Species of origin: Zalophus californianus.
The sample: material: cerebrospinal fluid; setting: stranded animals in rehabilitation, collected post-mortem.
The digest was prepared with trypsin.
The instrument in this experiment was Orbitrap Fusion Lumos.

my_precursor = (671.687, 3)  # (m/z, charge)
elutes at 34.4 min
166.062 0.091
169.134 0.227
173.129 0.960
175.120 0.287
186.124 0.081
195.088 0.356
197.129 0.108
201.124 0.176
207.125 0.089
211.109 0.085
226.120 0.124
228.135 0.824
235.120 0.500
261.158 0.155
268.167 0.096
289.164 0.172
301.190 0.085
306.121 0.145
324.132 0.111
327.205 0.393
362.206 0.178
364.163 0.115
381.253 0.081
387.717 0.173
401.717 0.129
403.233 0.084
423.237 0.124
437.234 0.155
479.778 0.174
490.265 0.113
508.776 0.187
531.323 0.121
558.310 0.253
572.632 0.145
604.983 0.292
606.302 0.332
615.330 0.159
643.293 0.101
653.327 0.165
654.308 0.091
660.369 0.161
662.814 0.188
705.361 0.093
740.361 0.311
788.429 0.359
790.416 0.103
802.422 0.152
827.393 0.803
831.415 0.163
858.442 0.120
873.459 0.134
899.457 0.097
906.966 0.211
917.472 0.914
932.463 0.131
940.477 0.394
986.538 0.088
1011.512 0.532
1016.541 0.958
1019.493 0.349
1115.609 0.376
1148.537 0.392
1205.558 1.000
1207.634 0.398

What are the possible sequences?
* SLPHENKPVALSSYQTNK	confident

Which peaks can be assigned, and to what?
- y2, 261.158
- y3, 362.206
- y4, 490.265
- y5, 653.327
- y6, 740.361
- y7, 827.393
- y8, 940.477
- y9, 1011.512
- y11, 1207.634
- y15²⁺, 858.442
- y15³⁺, 572.632
- y16²⁺, 906.966
- y16³⁺, 604.983
- b2, 201.124
- a2, 173.129
- internal-PVA, 268.167
- internal-PHE, 364.163
- internal-PVAL, 381.253
- internal-PHENK, 606.302